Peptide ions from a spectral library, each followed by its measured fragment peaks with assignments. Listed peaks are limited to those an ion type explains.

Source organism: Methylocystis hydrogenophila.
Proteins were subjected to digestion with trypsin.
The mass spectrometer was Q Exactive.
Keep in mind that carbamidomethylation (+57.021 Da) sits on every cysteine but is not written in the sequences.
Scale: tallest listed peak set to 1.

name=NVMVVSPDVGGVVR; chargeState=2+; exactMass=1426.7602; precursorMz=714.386
104.05/0.26 = imm. M;169.10/0.09 = internal-VS-H2O;175.12/0.12 = y1;186.12/0.77 = a2;187.11/0.03 = internal-VS;203.12/0.15 = internal-VM-CO;
214.12/0.93 = b2;231.12/0.22 = internal-VM;313.19/0.07 = internal-VGGV;317.16/0.11 = a3;328.13/0.04 = b3-NH3;330.19/0.08 = internal-VMV;
345.16/0.80 = b3;399.73/0.06 = y8 2+;416.23/0.04 = a4;427.20/0.04 = b4-NH3;444.23/0.31 = b4;487.30/0.07 = y5;
543.30/0.07 = b5;586.37/0.28 = y6;701.40/0.04 = y7;798.45/0.60 = y8;885.48/0.91 = y9;984.55/1.00 = y10;
1083.62/0.46 = y11;1214.66/0.44 = y12
//
Conf.: 0.99

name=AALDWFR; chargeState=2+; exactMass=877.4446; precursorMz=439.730
86.10/1.00 = imm. L/I;115.09/0.45 = a2;120.08/0.09 = imm. F;143.08/0.30 = b2;157.13/0.13 = internal-AL-CO;158.09/0.01 = y1-NH3;
159.09/0.05 = imm. W;175.12/0.16 = y1;185.13/0.05 = internal-AL;201.12/0.07 = internal-LD-CO;229.12/0.04 = internal-LD;256.17/0.02 = b3;
300.15/0.01 = internal-ALD;305.16/0.04 = y2-NH3;322.19/0.06 = y2;359.69/0.01 = y5-H2O 2+;368.70/0.02 = y5 2+;491.24/0.01 = y3-NH3;
508.27/0.40 = y3;623.29/0.40 = y4;736.38/0.31 = y5;807.41/0.06 = y6
//
Conf.: 0.99

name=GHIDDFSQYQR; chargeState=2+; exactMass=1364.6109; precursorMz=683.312
101.07/0.02 = imm. Q;110.07/0.13 = imm. H;136.08/0.03 = imm. Y;167.09/0.20 = a2;175.12/0.09 = y1;195.09/1.00 = b2;
251.15/0.02 = internal-HI;280.18/0.02 = a3;290.16/0.02 = b3-H2O;303.18/0.02 = y2;308.17/0.16 = b3;423.20/0.06 = b4;
466.24/0.03 = y3;538.22/0.03 = b5;594.30/0.02 = y4;654.80/0.05 = y10 2+;674.31/0.02 = precursor-H2O 2+;681.33/0.07 = y5;
685.30/0.02 = b6;828.40/0.16 = y6;943.42/0.12 = y7;1058.45/0.42 = y8;1153.53/0.02 = y9-H2O;1171.54/0.41 = y9
//
Conf.: 0.99